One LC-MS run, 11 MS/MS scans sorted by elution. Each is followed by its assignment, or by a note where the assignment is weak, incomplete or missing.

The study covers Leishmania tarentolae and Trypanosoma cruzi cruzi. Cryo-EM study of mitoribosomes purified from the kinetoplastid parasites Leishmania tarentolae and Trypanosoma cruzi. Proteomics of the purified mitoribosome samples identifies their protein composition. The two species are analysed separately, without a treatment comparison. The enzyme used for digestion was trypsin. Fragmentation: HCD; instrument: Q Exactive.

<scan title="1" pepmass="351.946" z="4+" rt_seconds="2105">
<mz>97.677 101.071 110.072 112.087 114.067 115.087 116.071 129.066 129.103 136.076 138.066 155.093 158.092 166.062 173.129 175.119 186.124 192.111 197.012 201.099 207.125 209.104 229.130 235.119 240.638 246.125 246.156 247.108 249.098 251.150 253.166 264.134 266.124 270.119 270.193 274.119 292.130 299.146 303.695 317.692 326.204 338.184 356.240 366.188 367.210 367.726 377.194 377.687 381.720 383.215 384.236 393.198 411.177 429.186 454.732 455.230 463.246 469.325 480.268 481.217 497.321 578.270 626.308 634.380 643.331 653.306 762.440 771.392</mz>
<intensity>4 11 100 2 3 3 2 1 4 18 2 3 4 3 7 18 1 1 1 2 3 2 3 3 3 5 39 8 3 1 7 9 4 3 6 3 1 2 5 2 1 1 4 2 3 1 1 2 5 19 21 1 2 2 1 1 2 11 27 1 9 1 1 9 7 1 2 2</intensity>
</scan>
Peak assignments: no ion series assigned
First choice: unassigned

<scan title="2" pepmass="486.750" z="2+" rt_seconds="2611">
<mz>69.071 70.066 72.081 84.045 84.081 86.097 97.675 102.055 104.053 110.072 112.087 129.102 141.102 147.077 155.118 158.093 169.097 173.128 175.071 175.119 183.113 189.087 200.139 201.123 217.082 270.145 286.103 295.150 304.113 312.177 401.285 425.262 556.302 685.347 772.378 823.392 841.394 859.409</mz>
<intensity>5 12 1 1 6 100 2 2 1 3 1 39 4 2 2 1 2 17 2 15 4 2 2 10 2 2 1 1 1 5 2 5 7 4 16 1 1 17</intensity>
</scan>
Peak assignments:
- Imm-E-H2O, 84.045
- Imm-L/I, 86.097
- Imm-E, 102.055
- Imm-M, 104.053
- Imm-H, 110.072
- Imm-R-NH3, 112.087
- SS-CO internal, 147.077
- y1-NH3, 158.093
- a2, 173.128
- SS internal, 175.071
- y1, 175.119
- b2-H2O, 183.113
- SE-CO internal, 189.087
- b2, 201.123
- SE internal, 217.082
- b3-H2O, 270.145
- SSE-H2O internal, 286.103
- y2-NH3, 295.150
- SSE internal, 304.113
- y2, 312.177
- y3, 425.262
- y4, 556.302
- y5, 685.347
- y6, 772.378
- y7-H2O, 841.394
- y7, 859.409
First choice: ISSEMLHR
Estimated probability: 99%
Competing matches: none found

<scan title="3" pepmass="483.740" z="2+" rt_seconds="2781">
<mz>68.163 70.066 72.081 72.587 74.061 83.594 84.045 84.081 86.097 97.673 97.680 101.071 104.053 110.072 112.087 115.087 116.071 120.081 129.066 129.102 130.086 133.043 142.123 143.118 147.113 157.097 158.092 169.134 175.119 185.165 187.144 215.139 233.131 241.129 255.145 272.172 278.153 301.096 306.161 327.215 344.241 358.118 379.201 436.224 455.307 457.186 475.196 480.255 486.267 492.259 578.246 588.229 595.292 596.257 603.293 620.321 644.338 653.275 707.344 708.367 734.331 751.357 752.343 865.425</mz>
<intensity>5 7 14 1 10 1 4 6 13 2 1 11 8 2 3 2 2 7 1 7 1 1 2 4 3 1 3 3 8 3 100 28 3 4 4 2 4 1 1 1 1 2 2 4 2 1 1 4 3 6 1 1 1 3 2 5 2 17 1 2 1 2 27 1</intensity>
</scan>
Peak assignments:
- Imm-V, 72.081
- a1, 74.061
- Imm-K-NH3, 84.081
- Imm-L/I, 86.097
- Imm-M, 104.053
- y1-H2O, 129.102
- y1-NH3, 130.086
- Imm-C(cam), 133.043
- y1, 147.113
- VG internal, 157.097
- a2, 187.144
- b2, 215.139
- y2, 278.153
- y3, 379.201
- y4, 436.224
- y5-H2O, 578.246
- y5, 596.257
- y6, 653.275
- y7-H2O, 734.331
- y7, 752.343
- y8, 865.425
First choice: TLVGC(+57.02)GTMK
Estimated probability: 99%
Competing matches: none found

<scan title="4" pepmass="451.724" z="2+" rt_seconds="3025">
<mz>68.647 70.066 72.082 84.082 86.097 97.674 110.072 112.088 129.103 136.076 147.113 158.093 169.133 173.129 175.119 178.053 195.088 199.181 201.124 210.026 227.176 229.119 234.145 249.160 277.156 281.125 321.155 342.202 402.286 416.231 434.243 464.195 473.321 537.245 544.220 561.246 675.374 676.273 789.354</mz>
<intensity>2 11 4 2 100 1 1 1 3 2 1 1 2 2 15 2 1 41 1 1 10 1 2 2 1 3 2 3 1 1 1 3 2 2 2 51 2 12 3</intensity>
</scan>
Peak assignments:
- Imm-P, 70.066
- Imm-L/I, 86.097
- Imm-R-NH3, 112.088
- y1-NH3, 158.093
- y1, 175.119
- a2, 199.181
- LD-CO internal, 201.124
- b2, 227.176
- LD internal, 229.119
- y4^2, 281.125
- b3, 342.202
- y3, 464.195
- y4-NH3, 544.220
- y4, 561.246
- y5, 676.273
- y6, 789.354
First choice: LLDPC(+57.02)ER
Estimated probability: 99%
Competing matches: none found

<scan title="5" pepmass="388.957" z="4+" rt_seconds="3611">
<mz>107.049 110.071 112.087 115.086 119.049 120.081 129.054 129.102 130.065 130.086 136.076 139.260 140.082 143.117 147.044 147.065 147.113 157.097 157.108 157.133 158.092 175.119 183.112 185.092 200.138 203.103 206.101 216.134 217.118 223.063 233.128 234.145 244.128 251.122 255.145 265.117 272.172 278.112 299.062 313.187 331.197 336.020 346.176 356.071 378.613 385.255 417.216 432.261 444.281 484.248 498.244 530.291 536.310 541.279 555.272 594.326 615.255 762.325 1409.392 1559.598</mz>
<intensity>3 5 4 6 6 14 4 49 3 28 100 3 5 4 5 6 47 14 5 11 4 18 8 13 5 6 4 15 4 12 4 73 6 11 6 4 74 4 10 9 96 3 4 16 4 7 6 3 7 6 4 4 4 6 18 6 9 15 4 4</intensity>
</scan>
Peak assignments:
- Imm-R-NH3, 112.087
- y1-H2O, 129.102
- y1-NH3, 130.086
- Imm-Y, 136.076
- y1, 147.113
- y3-H2O^2, 157.097
- PS internal, 185.092
- y2-H2O, 216.134
- y2-NH3, 217.118
- y2, 234.145
- YN internal, 278.112
- y3-H2O, 313.187
- y3, 331.197
- y4, 444.281
- b7^2, 498.244
- b8^2, 555.272
First choice: RQMRPYYNLPSK
Estimated probability: 90%
Competing matches: none found

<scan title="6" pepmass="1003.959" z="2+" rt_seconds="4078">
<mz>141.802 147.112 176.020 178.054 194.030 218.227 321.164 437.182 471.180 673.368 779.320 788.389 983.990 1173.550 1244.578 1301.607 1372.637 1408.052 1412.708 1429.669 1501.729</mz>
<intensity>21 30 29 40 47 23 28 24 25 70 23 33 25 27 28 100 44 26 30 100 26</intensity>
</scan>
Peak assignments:
- y1, 147.112
- y5, 673.368
- y6, 788.389
- y10, 1173.550
- y11, 1244.578
- y12, 1301.607
- y13, 1372.637
- y14, 1429.669
First choice: ASSSSSAGAGANGVDDHFLEK
Estimated probability: 90%
Competing matches: none found

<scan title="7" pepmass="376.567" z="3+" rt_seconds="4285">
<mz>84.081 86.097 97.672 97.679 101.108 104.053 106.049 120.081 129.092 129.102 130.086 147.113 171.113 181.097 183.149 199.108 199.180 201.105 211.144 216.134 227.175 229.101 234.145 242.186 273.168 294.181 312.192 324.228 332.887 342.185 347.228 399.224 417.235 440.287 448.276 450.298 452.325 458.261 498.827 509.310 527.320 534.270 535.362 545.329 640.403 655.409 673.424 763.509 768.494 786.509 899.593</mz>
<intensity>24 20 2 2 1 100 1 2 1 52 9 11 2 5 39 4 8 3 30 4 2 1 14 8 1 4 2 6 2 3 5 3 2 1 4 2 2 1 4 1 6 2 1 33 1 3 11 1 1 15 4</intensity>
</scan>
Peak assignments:
- Imm-K-NH3, 84.081
- Imm-L/I, 86.097
- Imm-K, 101.108
- Imm-M, 104.053
- y1-H2O, 129.102
- y1-NH3, 130.086
- y1, 147.113
- PT-CO internal, 171.113
- PT-H2O internal, 181.097
- PL-CO internal, 183.149
- PT internal, 199.108
- LL-CO internal, 199.180
- a2, 201.105
- PL internal, 211.144
- y2-H2O, 216.134
- LL internal, 227.175
- b2, 229.101
- y2, 234.145
- LK internal, 242.186
- y5^2, 273.168
- PTL-H2O internal, 294.181
- PTL internal, 312.192
- PLL internal, 324.228
- y9^3, 332.887
- b3, 342.185
- y3, 347.228
- PTLS internal, 399.224
- LKPT internal, 440.287
- y4, 448.276
- y8^2, 450.298
- PLLK internal, 452.325
- y9^2, 498.827
- y5-H2O, 527.320
- y5, 545.329
- y6-H2O, 655.409
- y6, 673.424
- y7-H2O, 768.494
- y7, 786.509
- y8, 899.593
First choice: MPLLKPTLSK
Estimated probability: 99%
Competing matches: none found

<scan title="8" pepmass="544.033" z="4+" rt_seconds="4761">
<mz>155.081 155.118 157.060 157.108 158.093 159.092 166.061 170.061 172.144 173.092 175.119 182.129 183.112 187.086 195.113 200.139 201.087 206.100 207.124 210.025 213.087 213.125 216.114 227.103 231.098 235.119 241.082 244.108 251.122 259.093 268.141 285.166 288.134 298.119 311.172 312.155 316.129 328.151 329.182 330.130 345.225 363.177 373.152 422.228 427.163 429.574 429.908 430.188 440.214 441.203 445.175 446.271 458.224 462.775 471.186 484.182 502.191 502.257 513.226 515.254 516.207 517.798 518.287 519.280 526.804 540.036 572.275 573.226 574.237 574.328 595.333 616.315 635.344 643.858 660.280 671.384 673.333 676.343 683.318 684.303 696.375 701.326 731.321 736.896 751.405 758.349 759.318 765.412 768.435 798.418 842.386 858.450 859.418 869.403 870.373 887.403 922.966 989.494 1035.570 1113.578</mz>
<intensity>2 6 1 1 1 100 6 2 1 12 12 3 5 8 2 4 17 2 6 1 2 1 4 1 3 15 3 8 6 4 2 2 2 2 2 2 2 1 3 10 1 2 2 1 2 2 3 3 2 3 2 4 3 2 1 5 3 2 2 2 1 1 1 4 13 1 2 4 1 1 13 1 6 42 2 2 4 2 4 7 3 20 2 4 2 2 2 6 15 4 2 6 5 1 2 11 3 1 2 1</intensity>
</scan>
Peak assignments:
- y1-H2O, 157.108
- y1-NH3, 158.093
- Imm-W, 159.092
- a2, 172.144
- AE-CO internal, 173.092
- y1, 175.119
- b2-H2O, 182.129
- b2-NH3, 183.112
- PP internal, 195.113
- b2, 200.139
- AE internal, 201.087
- PH-CO internal, 207.124
- WG-CO internal, 216.114
- EE-CO internal, 231.098
- PH internal, 235.119
- EE-H2O internal, 241.082
- WG internal, 244.108
- EE internal, 259.093
- QR internal, 285.166
- EW-CO internal, 288.134
- EW-H2O internal, 298.119
- b3-H2O, 311.172
- b3-NH3, 312.155
- EW internal, 316.129
- b3, 329.182
- AEE internal, 330.130
- y3, 345.225
- PHQ internal, 363.177
- EWG internal, 373.152
- HQR internal, 422.228
- EEW-H2O internal, 427.163
- y11^3, 429.574
- y11^3 M+1, 429.908
- WGW internal, 430.188
- b4-H2O, 440.214
- b4-NH3, 441.203
- EEW internal, 445.175
- y4, 446.271
- b4, 458.224
- y8^2, 462.775
- EEWG internal, 502.191
- AEEW internal, 516.207
- y9-H2O^2, 517.798
- y9-NH3^2, 518.287
- PHQR internal, 519.280
- y9^2, 526.804
- y5, 574.328
- y10^2, 595.333
- y11-NH3^2, 635.344
- y11^2, 643.858
- y6, 671.384
- a6, 673.333
- b6-H2O, 683.318
- b6-NH3, 684.303
- b6, 701.326
- y12^2, 736.896
- y7-NH3, 751.405
- y13^2, 765.412
- y7, 768.435
- y14^2, 858.450
- b7-H2O, 869.403
- b7-NH3, 870.373
- b7, 887.403
- y15^2, 922.966
- y9-NH3, 1035.570
First choice: KAEEWGWPHQRPPQTGLR
Estimated probability: 99%
Competing matches: none found

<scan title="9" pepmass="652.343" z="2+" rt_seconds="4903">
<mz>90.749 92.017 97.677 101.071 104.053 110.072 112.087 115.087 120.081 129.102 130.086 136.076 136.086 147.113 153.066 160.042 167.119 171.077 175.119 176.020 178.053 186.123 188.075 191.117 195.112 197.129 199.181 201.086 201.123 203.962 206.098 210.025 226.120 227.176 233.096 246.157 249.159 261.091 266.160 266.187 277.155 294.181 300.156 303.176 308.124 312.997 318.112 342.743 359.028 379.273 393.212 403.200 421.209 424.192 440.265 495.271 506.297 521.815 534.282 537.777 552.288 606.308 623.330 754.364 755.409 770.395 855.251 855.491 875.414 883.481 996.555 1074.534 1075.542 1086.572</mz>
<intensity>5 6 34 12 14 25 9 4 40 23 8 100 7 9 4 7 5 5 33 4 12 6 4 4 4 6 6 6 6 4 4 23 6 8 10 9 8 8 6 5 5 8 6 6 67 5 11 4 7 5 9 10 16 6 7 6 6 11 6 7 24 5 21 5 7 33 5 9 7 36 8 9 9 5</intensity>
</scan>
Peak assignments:
- Imm-H, 110.072
- Imm-F, 120.081
- y1-H2O, 129.102
- y1-NH3, 130.086
- Imm-Y, 136.076
- y1, 147.113
- IL-CO internal, 199.181
- AGP internal, 226.120
- IL internal, 227.176
- YI-CO internal, 249.159
- y2-H2O, 266.160
- YI internal, 277.155
- b3, 308.124
- a4, 393.212
- b4-H2O, 403.200
- b4, 421.209
- y4, 495.271
- y5, 552.288
- y6-NH3, 606.308
- y6, 623.330
- y7, 770.395
- y8, 883.481
- y9, 996.555
First choice: SGYILFAGPNHK
Estimated probability: 99%
Competing matches: none found

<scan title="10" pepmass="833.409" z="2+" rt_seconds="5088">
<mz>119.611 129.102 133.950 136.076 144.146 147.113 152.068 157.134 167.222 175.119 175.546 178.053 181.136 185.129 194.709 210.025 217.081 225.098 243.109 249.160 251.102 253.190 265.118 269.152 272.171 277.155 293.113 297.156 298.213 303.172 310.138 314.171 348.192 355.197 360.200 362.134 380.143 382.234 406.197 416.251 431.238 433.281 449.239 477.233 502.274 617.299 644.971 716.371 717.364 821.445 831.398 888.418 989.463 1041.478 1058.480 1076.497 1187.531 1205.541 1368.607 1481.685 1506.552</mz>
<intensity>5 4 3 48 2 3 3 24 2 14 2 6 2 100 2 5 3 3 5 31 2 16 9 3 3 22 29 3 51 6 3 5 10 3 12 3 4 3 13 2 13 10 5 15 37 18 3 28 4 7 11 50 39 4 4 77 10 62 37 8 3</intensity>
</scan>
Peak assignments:
- Imm-Y, 136.076
- a2, 157.134
- y1, 175.119
- b2, 185.129
- ES internal, 217.081
- LY-CO internal, 249.160
- YE-CO internal, 265.118
- LY internal, 277.155
- YE internal, 293.113
- b3, 298.213
- ALY internal, 348.192
- y3, 360.200
- YES-H2O internal, 362.134
- YES internal, 380.143
- LYE internal, 406.197
- y4, 431.238
- ALYE internal, 477.233
- y5, 502.274
- y6, 617.299
- y7, 716.371
- y8, 831.398
- y9, 888.418
- y10, 989.463
- y11-H2O, 1058.480
- y11, 1076.497
- y12-H2O, 1187.531
- y12, 1205.541
- y13, 1368.607
- y14, 1481.685
First choice: IALYESTGDVDAAGQR
Estimated probability: 99%
Competing matches: none found

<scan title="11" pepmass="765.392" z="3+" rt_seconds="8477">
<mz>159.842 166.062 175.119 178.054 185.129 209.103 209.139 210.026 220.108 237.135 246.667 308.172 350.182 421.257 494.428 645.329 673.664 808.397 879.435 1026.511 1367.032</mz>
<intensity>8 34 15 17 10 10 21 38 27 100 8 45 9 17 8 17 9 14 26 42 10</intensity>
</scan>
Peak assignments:
- y1, 175.119
- AL internal, 185.129
- HA internal, 209.103
- a2, 209.139
- b2, 237.135
- b3, 308.172
- b4, 421.257
- y6, 645.329
- y7, 808.397
- y8, 879.435
- y9, 1026.511
First choice: VHALLASDEGFKFAYSGPQTR
Estimated probability: 90%
Competing matches: none found